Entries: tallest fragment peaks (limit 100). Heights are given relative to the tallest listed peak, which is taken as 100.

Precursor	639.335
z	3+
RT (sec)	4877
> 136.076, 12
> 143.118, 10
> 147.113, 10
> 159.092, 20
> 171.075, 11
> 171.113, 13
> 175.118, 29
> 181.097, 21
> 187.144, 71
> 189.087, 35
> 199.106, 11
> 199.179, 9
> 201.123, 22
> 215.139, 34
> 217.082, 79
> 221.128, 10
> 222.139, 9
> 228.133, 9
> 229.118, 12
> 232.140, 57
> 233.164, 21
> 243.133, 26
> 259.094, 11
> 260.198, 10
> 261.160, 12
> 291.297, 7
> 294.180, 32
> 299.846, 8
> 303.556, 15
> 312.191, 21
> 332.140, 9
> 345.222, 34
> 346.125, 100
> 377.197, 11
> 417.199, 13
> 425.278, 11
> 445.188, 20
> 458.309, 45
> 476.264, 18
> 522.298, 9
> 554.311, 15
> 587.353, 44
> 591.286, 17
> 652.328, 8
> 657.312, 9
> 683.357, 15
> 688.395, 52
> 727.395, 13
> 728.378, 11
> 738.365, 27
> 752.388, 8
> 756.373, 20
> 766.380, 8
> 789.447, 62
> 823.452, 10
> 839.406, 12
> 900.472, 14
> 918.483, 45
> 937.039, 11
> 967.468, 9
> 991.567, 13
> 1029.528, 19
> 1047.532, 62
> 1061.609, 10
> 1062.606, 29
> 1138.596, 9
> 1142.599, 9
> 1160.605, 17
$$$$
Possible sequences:
1. SEEVPTILEETTELLGR - confident
Chemical formula: C82H138N20O32
Intensity explained: 75%
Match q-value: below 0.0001
Protein: DIAPH1 protein (A0ABI0P1R2)
Protein positions: 148-164
Taxon: Bos taurus
Annotated peaks: 175.12 [y1], 232.14 [y2], 345.22 [y3], 458.31 [y4], 587.35 [y5], 294.18 [y5^2], 688.40 [y6], 789.45 [y7], 918.48 [y8], 1047.53 [y9], 1160.61 [y10], 217.08 [b2], 346.13 [b3], 445.19 [b4], 756.37 [b7], 900.47 [y8-H2O], 1029.53 [y9-H2O], 1142.60 [y10-H2O], 727.40 [y13-H2O^2], 738.37 [b7-H2O], 189.09 [a2], 417.20 [a4], 728.38 [a7], 143.12 [LG-CO internal], 171.11 [LG internal], 181.10 [PT-H2O internal], 187.14 [TI-CO internal], 199.11 [PT internal], 201.12 [EV-CO internal], 215.14 [TI internal], 229.12 [EV internal], 243.13 [LE internal], 259.09 [EE internal], 312.19 [PTI internal], 425.28 [PTIL internal], 683.36 [PTILEE internal]

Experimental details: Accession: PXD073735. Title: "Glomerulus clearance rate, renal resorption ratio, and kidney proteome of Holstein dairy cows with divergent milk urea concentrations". Taxon: Bos taurus. Cleavage enzyme: trypsin. The peptides were measured on Q Exactive HF.